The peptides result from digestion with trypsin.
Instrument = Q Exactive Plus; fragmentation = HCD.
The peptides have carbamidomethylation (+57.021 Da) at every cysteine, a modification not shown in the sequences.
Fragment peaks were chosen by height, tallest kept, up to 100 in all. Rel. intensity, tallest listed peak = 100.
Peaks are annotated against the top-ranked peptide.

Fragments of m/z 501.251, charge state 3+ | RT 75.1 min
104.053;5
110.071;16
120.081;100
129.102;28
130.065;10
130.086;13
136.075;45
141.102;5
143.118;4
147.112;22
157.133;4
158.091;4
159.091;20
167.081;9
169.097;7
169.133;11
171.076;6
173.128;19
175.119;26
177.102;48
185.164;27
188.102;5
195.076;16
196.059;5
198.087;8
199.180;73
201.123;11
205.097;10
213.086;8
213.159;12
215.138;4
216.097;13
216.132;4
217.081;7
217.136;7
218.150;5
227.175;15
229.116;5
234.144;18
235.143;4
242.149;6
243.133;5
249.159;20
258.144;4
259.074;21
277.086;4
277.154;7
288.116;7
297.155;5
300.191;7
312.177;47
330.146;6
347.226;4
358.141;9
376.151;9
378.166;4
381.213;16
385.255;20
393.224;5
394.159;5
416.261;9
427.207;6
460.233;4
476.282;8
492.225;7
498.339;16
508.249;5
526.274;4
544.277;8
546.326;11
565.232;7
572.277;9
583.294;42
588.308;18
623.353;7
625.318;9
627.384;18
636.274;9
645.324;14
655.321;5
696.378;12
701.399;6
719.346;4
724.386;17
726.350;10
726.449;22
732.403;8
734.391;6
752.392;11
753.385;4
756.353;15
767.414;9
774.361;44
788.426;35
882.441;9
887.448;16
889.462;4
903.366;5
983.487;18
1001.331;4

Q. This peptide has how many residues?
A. The peptide has 14 residues.

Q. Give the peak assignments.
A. 175.12 (y1), 312.18 (y2), 427.21 (y3), 526.27 (y4), 583.29 (y5), 696.38 (y6), 767.41 (y7), 882.44 (y8), 983.49 (y9), 205.10 (b2), 158.09 (y1-NH3), 177.10 (a2), 242.15 (int AIG), 110.07 (Imm-H), 120.08 (Imm-F)

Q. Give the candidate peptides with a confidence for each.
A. GFNTVTDAIGVDHR [near certain]